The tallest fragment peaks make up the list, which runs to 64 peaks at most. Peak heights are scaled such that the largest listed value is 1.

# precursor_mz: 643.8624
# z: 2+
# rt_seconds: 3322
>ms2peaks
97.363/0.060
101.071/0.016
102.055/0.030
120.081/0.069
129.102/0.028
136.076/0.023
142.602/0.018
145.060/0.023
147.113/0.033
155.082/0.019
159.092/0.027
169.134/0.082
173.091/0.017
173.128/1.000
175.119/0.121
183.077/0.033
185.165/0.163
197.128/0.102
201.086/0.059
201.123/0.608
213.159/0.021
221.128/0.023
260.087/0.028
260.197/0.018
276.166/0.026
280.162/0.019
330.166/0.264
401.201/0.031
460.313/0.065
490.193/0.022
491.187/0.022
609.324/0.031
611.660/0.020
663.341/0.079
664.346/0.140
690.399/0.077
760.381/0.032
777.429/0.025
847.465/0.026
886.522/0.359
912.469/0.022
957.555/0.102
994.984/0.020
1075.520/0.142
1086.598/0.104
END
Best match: SLEAPVTESLLK
Probability: 0.99
Modified residues: none
Molecular formula: C57H99N13O20
Monoisotopic mass: 1285.7129 Da
Precursor mass error: -2.1 ppm
Intensity explained: 71%
Bonds covered: 7 of 11
Source protein: N-succinylarginine dihydrolase (astB, Q7ADE7)
Protein positions: 139-150
Order not shown by the fragments: S1-L2, P5-V6, T7-E8, S9-L10
Assignments: Imm-E (102.06) | y1-H2O (129.10) | y1 (147.11) | int PV-CO (169.13) | int EA-CO (173.09) | a2 (173.13) | int EA-H2O (183.08) | int PV (197.13) | int EA (201.09) | b2 (201.12) | y2 (260.20) | b3 (330.17) | b4 (401.20) | y4 (460.31) | y6 (690.40) | y8 (886.52) | y9 (957.56) | y10 (1086.60)

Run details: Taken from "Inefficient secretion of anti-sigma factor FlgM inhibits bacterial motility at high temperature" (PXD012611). Source species: Escherichia coli. Experimental condition: run type: fraction series; material: cells; pool: peptides of all growth temperatures (37°C and 42°C); extract: high pH reversed-phase peptide fraction. Digestion was done with trypsin. The experiment used Q Exactive as its mass spectrometer.